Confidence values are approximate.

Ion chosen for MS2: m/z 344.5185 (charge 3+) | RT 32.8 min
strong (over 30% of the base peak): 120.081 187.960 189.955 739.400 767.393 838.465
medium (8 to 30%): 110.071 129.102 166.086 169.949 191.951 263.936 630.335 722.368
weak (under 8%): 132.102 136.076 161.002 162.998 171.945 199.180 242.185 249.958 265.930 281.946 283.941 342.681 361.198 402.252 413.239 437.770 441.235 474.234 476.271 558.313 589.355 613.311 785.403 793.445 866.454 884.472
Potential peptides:
* [Gln->pyro-Glu]-QSKFRHVF: 95%
Modifications: cyclisation to pyroglutamate on the N-terminus | Molecular formula: C49H70N14O11 | Calculated monoisotopic mass: 1030.5348 Da | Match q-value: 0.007 | Observed mass: 1030.534 Da
Ions assigned: 110.071 H immonium | 120.081 F immonium | 166.086 y1+ | 441.235 int FRH | 474.234 b4+ | 558.313 y4+ | 613.311 b5-NH3+ | 630.335 b5+ | 739.400 a6+ | 767.393 b6+ | 838.465 a7+ | 866.454 b7+

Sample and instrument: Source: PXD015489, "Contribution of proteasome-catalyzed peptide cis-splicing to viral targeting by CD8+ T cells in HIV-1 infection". Biological source: Homo sapiens. Recorded for this sample: strain: C8166; material: T cell line cells; treatment: uninfected; extract: HLA class I-bound peptides (W6/32 immunoprecipitation). Protease digestion: not performed. Instrument used: Orbitrap Fusion Lumos.